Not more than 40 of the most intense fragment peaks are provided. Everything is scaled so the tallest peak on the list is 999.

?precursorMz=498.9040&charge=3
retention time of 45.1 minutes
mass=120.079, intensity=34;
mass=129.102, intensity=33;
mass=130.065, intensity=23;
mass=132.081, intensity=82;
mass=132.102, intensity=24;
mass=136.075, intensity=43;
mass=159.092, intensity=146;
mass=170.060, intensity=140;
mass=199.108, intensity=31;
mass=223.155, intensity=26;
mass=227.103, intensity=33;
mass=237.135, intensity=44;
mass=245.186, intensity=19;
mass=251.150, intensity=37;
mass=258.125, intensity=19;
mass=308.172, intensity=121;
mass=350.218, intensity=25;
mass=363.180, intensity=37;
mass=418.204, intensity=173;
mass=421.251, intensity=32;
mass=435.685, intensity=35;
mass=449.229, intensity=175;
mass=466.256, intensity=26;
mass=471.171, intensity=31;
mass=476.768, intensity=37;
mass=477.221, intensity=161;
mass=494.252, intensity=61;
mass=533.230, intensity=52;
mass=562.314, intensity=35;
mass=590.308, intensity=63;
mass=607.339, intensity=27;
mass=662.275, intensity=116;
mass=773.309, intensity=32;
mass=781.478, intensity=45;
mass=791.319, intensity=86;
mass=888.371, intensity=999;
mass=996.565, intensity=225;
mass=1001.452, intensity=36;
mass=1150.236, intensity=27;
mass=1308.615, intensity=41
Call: WAVHIPEEDQRD
Assignment confidence: 99%
Lower-ranked matches: nothing close
Mods: none | Chemical formula: C65H95N19O22 | Theoretical neutral mass: 1493.6899 Da | Precursor error: +0.2 ppm | Cleavages seen: 8 of 11 | Protein: Uncharacterized protein CXorf38 (CXorf38, Q8TB03) | Precursor neutral mass: 1493.690 Da | Order not fixed by the main ion series: V3-H4, Q10-D12
Annotation:
mass=120.079, intensity=34, id=n/a;
mass=129.102, intensity=33, id=n/a;
mass=130.065, intensity=23, id=n/a;
mass=132.081, intensity=82, id=n/a;
mass=132.102, intensity=24, id=n/a;
mass=136.075, intensity=43, id=n/a;
mass=159.092, intensity=146, id=Imm-W;
mass=170.060, intensity=140, id=n/a;
mass=199.108, intensity=31, id=int(PE-CO);
mass=223.155, intensity=26, id=int(HI-CO);
mass=227.103, intensity=33, id=int(PE);
mass=237.135, intensity=44, id=int(VH);
mass=245.186, intensity=19, id=n/a;
mass=251.150, intensity=37, id=int(HI);
mass=258.125, intensity=19, id=b2;
mass=308.172, intensity=121, id=int(AVH);
mass=350.218, intensity=25, id=int(VHI);
mass=363.180, intensity=37, id=n/a;
mass=418.204, intensity=173, id=y3;
mass=421.251, intensity=32, id=n/a;
mass=435.685, intensity=35, id=y7-H2O++;
mass=449.229, intensity=175, id=n/a;
mass=466.256, intensity=26, id=a4;
mass=471.171, intensity=31, id=int(PEED);
mass=476.768, intensity=37, id=n/a;
mass=477.221, intensity=161, id=n/a;
mass=494.252, intensity=61, id=b4;
mass=533.230, intensity=52, id=y4;
mass=562.314, intensity=35, id=n/a;
mass=590.308, intensity=63, id=n/a;
mass=607.339, intensity=27, id=b5;
mass=662.275, intensity=116, id=y5;
mass=773.309, intensity=32, id=y6-H2O;
mass=781.478, intensity=45, id=n/a;
mass=791.319, intensity=86, id=y6;
mass=888.371, intensity=999, id=y7;
mass=996.565, intensity=225, id=n/a;
mass=1001.452, intensity=36, id=y8;
mass=1150.236, intensity=27, id=n/a;
mass=1308.615, intensity=41, id=y11

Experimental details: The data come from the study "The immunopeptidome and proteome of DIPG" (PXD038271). The sample under study is from Homo sapiens. Note that the peptides were measured with no protease digestion.